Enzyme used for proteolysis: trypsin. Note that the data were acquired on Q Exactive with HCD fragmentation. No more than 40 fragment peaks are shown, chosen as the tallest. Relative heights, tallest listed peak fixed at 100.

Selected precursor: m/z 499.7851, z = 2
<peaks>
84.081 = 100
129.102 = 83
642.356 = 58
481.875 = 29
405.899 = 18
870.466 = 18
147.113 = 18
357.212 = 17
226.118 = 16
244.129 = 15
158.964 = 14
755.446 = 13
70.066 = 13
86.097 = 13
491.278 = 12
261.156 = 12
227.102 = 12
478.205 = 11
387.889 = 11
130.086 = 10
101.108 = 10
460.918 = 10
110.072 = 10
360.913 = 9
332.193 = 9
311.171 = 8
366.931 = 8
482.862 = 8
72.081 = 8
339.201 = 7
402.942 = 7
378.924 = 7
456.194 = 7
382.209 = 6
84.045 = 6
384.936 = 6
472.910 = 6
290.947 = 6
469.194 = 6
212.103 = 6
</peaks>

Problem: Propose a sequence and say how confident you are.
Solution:
1. KDIPNVANK | very high, 99%

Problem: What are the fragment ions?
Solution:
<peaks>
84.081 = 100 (K-17 immonium)
129.102 = 83 (y1-18)
642.356 = 58 (y6)
481.875 = 29 (?)
405.899 = 18 (?)
870.466 = 18 (y8)
147.113 = 18 (y1)
357.212 = 17 (b3)
226.118 = 16 (b2-18)
244.129 = 15 (b2)
158.964 = 14 (?)
755.446 = 13 (y7)
70.066 = 13 (P immonium)
86.097 = 13 (L/I immonium)
491.278 = 12 (?)
261.156 = 12 (y2)
227.102 = 12 (b2-17)
478.205 = 11 (?)
387.889 = 11 (?)
130.086 = 10 (y1-17)
101.108 = 10 (a1)
460.918 = 10 (?)
110.072 = 10 (?)
360.913 = 9 (?)
332.193 = 9 (y3)
311.171 = 8 (int. PNV)
366.931 = 8 (?)
482.862 = 8 (?)
72.081 = 8 (V immonium)
339.201 = 7 (b3-18)
402.942 = 7 (?)
378.924 = 7 (?)
456.194 = 7 (?)
382.209 = 6 (int. PNVA)
84.045 = 6 (?)
384.936 = 6 (?)
472.910 = 6 (?)
290.947 = 6 (?)
469.194 = 6 (?)
212.103 = 6 (int. PN)
</peaks>

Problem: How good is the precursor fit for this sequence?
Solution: Theory gives m/z 499.7851; the error is then 0.0 ppm.